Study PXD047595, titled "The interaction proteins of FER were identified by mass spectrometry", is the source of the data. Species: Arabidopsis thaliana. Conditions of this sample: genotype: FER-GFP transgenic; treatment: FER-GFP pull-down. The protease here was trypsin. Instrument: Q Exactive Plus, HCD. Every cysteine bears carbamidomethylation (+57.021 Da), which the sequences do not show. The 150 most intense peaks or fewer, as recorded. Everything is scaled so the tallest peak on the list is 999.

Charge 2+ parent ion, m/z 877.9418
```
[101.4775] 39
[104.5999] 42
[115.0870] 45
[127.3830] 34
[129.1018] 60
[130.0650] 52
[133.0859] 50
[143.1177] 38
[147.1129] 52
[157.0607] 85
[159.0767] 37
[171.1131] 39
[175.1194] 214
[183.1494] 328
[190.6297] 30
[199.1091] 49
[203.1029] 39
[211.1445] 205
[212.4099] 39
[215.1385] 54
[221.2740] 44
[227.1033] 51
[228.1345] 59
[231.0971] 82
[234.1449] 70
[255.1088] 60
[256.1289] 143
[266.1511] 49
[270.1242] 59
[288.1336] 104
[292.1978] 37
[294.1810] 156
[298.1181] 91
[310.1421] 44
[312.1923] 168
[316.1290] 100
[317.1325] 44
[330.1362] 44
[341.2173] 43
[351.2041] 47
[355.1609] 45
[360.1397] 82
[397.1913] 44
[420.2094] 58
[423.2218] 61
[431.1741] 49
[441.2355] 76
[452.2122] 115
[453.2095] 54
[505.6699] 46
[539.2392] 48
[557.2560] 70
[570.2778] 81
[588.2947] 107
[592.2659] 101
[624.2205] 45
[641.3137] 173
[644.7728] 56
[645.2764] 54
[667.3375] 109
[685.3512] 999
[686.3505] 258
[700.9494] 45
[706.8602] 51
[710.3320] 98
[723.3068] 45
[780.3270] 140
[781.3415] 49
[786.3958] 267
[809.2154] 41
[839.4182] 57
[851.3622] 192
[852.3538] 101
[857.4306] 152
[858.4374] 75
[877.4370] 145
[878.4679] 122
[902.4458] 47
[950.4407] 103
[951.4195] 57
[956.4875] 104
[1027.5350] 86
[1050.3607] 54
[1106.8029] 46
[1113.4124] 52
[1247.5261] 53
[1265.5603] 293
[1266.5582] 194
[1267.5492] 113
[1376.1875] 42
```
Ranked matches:
* SAPITEEAVATPPAADSK, 99%
Molecular formula: C75H123N19O29; Theoretical neutral mass: 1753.8734 Da; Precursor mass error: -2.5 ppm; Intensity explained: 43%; Bonds covered: 10 of 17; Neutral mass: 1753.869 Da; Order not shown by the fragments: S1-A2, I4-E7, A8-V9, P13-A14, A15-D16
Fragment assignments: y1-H2O at 129.10; y1 at 147.11; b2 at 159.08; a3 at 228.13; y2 at 234.14; b3 at 256.13; internal PPA at 266.15; internal PIT-H2O at 294.18; internal PIT at 312.19; b4-H2O at 351.20; internal PAAD at 355.16; internal TEE at 360.14; y4 at 420.21; internal TEEA at 431.17; internal PITE at 441.24; internal PPAAD at 452.21; y6-H2O at 570.28; y6 at 588.29; internal PITEEA at 641.31; y7-H2O at 667.34; y7 at 685.35; y7 M+1 at 686.35; b7-H2O at 710.33; y8 at 786.40; y9-H2O at 839.42; y9 at 857.43; y9 M+1 at 858.44; y11 at 1027.54